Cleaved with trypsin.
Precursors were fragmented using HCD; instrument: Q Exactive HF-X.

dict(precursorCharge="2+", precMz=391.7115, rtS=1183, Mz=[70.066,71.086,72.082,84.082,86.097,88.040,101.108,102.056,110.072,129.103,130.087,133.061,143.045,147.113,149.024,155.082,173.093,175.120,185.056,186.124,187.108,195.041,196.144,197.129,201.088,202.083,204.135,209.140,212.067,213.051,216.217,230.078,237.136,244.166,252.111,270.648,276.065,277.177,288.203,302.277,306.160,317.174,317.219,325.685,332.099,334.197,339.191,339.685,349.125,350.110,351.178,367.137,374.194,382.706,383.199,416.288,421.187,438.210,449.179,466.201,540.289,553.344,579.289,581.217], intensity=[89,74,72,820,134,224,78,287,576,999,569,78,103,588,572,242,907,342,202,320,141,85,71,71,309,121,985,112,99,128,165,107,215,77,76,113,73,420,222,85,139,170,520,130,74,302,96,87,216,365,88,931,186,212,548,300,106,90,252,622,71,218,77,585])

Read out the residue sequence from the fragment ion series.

The precursor's neutral mass is 781.408 Da, given m/z 391.7115 and charge 2+.

y series, read from the C-terminus, starting from water plus a proton (19.018):
y1 147.113: +128.095 = K
y2 204.135: +57.022 = G
y3 317.219: +113.084 = L/I
y4 416.288: +99.069 = V
y5 553.344: +137.056 = H
Going from the last y ion to the whole peptide (MH+): 229.07 = a gap (could be D + N, in either order)

b series, read from the N-terminus, beginning at a proton (1.007):
b2 230.078: +229.071 = a gap (could be D + N, in either order)
b3 367.137: +137.059 = H
b4 466.201: +99.064 = V
b5 579.289: +113.088 = L/I
The whole peptide (MH+ - H2O) lies 185.12 above the last b ion, matching a gap (could be G + K, in either order)

That gives [229.071]HVLGK; these steps do not settle the rest. Mass does not tell L from I, so L stands for either.

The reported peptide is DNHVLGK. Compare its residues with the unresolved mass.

229.071 = DN (calculated 229.070)
Total: 781.408 Da calculated, 781.408 Da from the precursor.

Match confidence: confident
Annotated peaks:
mz,ion
129.103,y1-18
204.135,y2
367.137,b3
84.082,immonium K-17
466.201,b4
147.113,y1
110.072,immonium H
130.087,y1-17
383.199,precursor-17^2
317.219,y3
277.177,y5^2
350.110,b3-17
186.124,y2-18
334.197,y6^2
416.288,y4
449.179,b4-17
88.040,a1
553.344,y5
349.125,b3-18
237.136,internal-HV
382.706,precursor-18^2
187.108,y2-17
86.097,immonium L/I
325.685,y6-17^2
213.051,b2-17
202.083,a2
209.140,internal-HV-28
230.078,b2
212.067,b2-18
438.210,a4
351.178,internal-NHV
101.108,immonium K
579.289,b5
252.111,internal-NH
72.082,immonium V